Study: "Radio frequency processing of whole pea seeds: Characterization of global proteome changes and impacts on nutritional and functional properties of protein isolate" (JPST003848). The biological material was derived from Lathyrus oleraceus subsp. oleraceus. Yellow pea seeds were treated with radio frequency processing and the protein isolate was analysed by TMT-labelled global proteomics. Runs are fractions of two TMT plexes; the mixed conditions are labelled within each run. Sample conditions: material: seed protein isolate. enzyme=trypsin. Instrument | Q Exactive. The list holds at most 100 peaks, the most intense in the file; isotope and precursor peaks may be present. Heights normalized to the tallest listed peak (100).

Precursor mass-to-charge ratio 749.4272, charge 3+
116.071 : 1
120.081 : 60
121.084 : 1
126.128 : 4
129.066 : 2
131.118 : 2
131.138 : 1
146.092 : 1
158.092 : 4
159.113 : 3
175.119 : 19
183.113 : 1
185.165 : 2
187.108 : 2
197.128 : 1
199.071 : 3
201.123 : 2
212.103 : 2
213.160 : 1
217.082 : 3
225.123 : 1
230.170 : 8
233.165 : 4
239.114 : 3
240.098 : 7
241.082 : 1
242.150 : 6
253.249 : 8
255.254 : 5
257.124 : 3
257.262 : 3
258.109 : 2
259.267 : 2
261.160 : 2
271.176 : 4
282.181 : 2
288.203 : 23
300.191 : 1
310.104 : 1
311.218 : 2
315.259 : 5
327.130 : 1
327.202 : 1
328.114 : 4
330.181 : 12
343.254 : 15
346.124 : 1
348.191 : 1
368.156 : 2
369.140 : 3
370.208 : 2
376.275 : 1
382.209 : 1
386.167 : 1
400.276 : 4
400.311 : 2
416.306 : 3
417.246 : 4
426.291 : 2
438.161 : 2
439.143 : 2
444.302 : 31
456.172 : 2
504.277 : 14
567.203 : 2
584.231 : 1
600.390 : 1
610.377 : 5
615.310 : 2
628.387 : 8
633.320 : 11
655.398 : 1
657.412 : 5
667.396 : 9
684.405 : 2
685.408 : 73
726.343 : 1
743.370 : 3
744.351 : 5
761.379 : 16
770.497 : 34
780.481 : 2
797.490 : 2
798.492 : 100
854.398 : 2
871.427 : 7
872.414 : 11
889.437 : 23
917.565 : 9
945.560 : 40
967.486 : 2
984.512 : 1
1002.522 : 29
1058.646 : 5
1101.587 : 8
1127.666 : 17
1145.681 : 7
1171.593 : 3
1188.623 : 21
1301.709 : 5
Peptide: (tmt)-LTPSGLFLSVLQQESEIR
Certainty: secure
Modified residues: a TMT 6/10/11-plex tag on the N-terminus
Chemical formula: C98[13C]4H169N24[15N]O31
Calculated mass: 2245.2521 Da
Precursor error: +3.4 ppm
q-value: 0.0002
Observed mass: 2245.260 Da
Order taken from the database: P3-S4
Ions assigned: 120.081 is imm F, 121.084 is imm F+i, 126.128 is tag reporter, 131.138 is tag reporter, 158.092 is y1-NH3, 159.113 is SV-CO internal, 175.119 is y1, 183.113 is LS-H2O internal, 185.165 is VL-CO internal, 187.108 is SV internal, 199.071 is ES-H2O internal, 201.123 is LS internal, 213.160 is VL internal, 217.082 is ES internal, 230.170 is tag ion, 233.165 is LF-CO internal, 240.098 is QE-H2O internal, 242.150 is LQ internal, 257.124 is QQ internal, 258.109 is QE internal, 261.160 is LF internal, 271.176 is y2-NH3, 282.181 is LSV-H2O internal, 288.203 is y2, 300.191 is LSV internal, 315.259 is a1, 328.114 is ESE-H2O internal, 330.181 is FLS-H2O internal, 343.254 is b1, 346.124 is ESE internal, 348.191 is FLS internal, 368.156 is QQE-H2O internal, 370.208 is LQQ internal, 386.167 is QQE internal, 416.306 is a2, 417.246 is y3, 426.291 is b2-H2O, 444.302 is b2, 504.277 is y4, 600.390 is a4, 610.377 is b4-H2O, 615.310 is y5-H2O, 628.387 is b4, 633.320 is y5, 657.412 is a5, 667.396 is b5-H2O, 685.408 is b5, 743.370 is y6-H2O, 744.351 is y6-NH3, 761.379 is y6, 770.497 is a6, 780.481 is b6-H2O, 798.492 is b6, 871.427 is y7-H2O, 872.414 is y7-NH3, 889.437 is y7, 917.565 is a7, 945.560 is b7, 984.512 is y8-H2O, 1002.522 is y8, 1058.646 is b8, 1101.587 is y9, 1127.666 is b9-H2O, 1145.681 is b9, 1171.593 is y10-NH3, 1188.623 is y10, 1301.709 is y11